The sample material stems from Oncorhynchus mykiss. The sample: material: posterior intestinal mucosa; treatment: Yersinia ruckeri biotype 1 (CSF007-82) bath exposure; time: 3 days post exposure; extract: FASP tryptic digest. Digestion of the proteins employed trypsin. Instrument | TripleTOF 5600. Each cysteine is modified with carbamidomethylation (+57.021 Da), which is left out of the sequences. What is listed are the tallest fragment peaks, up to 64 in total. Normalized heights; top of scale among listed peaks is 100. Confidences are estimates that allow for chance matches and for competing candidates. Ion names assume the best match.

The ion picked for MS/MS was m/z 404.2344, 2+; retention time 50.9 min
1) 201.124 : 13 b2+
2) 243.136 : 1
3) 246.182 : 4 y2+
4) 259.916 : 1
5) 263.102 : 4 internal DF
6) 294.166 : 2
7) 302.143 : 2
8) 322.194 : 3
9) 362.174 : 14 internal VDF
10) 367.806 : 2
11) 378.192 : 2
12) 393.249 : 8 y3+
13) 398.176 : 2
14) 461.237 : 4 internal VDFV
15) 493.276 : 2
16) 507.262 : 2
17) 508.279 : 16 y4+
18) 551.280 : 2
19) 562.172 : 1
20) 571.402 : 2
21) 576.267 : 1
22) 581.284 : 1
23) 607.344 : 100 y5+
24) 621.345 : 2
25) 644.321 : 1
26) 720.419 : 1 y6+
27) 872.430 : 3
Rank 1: SIVDFVK
P(correct): 0.50
Other contenders: SLVDFVK (prob. 0.50)
The sequence fits with Ile and with Leu.